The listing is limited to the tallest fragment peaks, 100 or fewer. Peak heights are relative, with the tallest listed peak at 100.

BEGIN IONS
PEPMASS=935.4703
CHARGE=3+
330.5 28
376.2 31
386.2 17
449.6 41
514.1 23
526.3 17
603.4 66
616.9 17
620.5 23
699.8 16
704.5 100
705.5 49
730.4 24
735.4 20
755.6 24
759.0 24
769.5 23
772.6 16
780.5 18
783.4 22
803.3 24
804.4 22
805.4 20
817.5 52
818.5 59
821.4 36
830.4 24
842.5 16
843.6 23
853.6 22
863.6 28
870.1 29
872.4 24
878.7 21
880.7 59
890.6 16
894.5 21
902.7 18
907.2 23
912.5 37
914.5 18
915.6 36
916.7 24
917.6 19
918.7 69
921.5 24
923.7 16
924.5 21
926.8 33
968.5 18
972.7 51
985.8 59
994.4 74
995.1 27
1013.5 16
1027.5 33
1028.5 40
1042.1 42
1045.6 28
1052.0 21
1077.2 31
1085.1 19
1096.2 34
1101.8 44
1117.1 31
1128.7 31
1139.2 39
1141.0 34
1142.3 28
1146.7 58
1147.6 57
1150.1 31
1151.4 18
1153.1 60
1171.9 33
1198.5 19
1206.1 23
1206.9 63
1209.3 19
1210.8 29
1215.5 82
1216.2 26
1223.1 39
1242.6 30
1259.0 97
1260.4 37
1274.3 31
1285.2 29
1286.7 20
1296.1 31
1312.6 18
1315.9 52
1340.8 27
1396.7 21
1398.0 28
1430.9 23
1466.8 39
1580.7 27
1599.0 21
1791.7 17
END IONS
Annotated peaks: 376.2 is y3, 603.4 is y5, 704.5 is y6, 817.5 is y7, 1045.6 is y9, 1146.7 is y10, 1153.1 is y21^2, 769.5 is y21^3, 1296.1 is y25^2, 386.2 is b5, 1286.7 is b13, 1430.9 is b15, 830.4 is b17^2, 880.7 is b18^2, 1101.8 is b22^2, 1215.5 is b24^2, 1259.0 is b25^2, 1315.9 is b26^2, 914.5 is y8-18, 912.5 is b10-18, 1206.1 is b24-18^2, 994.4 is b20^2 or y18^2, 705.5 is y6 iso1
Putative IDs:
1. VDGGGNTDTLKLDGSDLTLDLTNISNR (confidence 99%)
Mods: none | Elemental formula: C115H194N34O47 | Error: +2.0 ppm | Intensity explained: 33% | Backbone bonds with an ion: 13 of 26 | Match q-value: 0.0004 | Observed mass: 2803.389 Da

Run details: Species in the dataset: Bathymodiolus thermophilus and Bathymodiolus azoricus. The sample: material: gill tissue. Digestion of the proteins employed trypsin. Fragments were measured at unit resolution, so match them within 0.5 m/z.